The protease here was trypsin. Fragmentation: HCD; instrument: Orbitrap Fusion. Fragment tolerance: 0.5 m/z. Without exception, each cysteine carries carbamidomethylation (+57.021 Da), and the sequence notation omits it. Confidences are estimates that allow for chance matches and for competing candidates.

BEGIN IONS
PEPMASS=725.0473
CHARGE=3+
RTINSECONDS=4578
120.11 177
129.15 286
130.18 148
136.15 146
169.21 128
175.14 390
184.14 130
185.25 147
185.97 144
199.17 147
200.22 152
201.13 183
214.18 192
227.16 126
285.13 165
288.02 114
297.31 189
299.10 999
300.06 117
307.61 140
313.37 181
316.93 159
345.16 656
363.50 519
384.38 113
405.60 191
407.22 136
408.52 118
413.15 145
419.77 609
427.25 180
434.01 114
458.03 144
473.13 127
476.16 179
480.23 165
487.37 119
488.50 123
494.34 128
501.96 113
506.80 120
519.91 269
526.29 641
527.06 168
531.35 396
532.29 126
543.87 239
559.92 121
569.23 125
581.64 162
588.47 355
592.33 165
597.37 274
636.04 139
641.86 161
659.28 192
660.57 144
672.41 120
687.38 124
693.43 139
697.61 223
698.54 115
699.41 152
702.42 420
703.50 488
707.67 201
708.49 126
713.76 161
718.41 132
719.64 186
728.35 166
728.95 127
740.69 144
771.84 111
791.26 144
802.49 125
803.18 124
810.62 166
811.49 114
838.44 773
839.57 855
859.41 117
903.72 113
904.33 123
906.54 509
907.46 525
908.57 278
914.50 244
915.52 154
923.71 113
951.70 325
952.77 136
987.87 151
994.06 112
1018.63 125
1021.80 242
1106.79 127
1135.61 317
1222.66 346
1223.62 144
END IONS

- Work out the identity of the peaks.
  y_1+ = 175.14; y_3+ = 345.16; y_4+ = 531.35; y_5+ = 588.47; y_6+ = 702.42; y_8+ = 906.54; y_10+ = 1135.61; y_11+ = 1222.66; b_6+ = 526.29; b_7+ = 597.37; b_8++ = 363.50; b_9+ = 838.44; b_9++ = 419.77; b_10+ = 951.70; b_11++ = 519.91; a_1+ = 129.15; a_2+ = 200.22; b_3+ or b_7++ = 299.10; imm. F = 120.11; y_4+ iso1 = 532.29; b_10+ iso1 = 952.77; y_11+ iso1 = 1223.62

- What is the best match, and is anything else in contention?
  RAAGVAAQLLSNDGFNGWGIR
P(correct): 98%

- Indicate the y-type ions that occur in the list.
  y1, y3, y4, y5, y6, y8, y10 and y11.

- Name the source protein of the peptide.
  Amylo-alpha-1,6-glucosidase (KEC54_09320, A0AAX3WLM8), residues 594 to 614 (shared; other genes: 2).